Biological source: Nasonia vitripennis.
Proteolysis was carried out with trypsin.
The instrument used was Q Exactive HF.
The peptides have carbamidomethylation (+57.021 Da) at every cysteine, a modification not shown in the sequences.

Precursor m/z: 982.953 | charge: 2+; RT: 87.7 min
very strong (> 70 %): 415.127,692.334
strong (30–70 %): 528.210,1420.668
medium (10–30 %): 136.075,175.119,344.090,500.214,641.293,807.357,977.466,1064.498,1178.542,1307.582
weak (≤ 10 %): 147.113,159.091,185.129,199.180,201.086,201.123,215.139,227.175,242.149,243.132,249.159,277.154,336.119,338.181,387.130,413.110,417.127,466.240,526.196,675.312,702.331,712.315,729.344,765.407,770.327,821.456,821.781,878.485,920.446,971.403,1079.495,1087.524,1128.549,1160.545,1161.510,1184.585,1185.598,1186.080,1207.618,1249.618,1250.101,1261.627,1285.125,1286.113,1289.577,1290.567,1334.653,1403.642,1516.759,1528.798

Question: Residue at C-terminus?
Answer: The residue is arginine (R).

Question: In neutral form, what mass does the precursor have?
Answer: 1963.891 Da, where the mass equals 2 times (m/z − 1.00728).

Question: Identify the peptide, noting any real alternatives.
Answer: CAEAILENSGLDPEQYR
Assignment confidence: 99%

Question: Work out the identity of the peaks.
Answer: 175.119 -> y1; 338.181 -> y2; 466.240 -> y3; 692.334 -> y5; 807.357 -> y6; 920.446 -> y7; 977.466 -> y8; 1064.498 -> y9; 1178.542 -> y10; 1307.582 -> y11; 1420.668 -> y12; 675.312 -> y5-NH3; 1161.510 -> y10-NH3; 1289.577 -> y11-H2O; 1290.567 -> y11-NH3; 1403.642 -> y12-NH3; 971.403 -> b9-NH3; 185.129 -> int(AI); 199.180 -> int(IL-CO); 201.086 -> int(AE); 215.139 -> int(LE-CO); 227.175 -> int(IL); 243.132 -> int(LE); 136.075 -> imm. Y

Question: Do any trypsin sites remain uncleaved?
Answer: None.